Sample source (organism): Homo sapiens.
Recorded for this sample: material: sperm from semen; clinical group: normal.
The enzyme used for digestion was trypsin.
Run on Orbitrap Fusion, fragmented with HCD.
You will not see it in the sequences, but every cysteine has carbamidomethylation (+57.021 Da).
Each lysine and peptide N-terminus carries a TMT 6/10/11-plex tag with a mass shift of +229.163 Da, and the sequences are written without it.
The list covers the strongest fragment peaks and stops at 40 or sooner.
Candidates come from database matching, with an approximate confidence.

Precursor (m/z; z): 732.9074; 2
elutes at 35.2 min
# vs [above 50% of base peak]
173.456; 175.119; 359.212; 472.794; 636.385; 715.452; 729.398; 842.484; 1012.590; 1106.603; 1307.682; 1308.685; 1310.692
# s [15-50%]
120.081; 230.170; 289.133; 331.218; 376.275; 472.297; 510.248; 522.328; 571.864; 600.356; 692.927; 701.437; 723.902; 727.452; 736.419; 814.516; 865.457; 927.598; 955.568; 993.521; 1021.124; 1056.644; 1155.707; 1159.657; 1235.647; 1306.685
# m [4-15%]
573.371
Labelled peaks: {"immonium F": 120.081, "y1": 175.119, "cleaved tag": 230.170, "y2-NH3": 289.133, "a1": 331.218, "b1": 359.212, "b2": 472.297, "y4": 510.248, "b3": 600.356, "precursor-H2O^2": 723.902, "b4": 729.398, "y6": 736.419, "b5": 842.484, "y7": 865.457, "b6": 955.568, "y8": 993.521, "b7": 1012.590, "y9": 1106.603, "b8": 1159.657}
Likeliest peptide: EIQELLGFMR (very high, 99%)
PTMs: only the fixed ones
Theoretical neutral mass: 1463.8009 Da
Mass error: -0.5 ppm
Explained intensity: 44%
Backbone bonds with an ion: 9 of 9
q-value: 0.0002
Protein: Cilia- and flagella-associated protein 54 (CFAP54, Q96N23)
Location: 78-87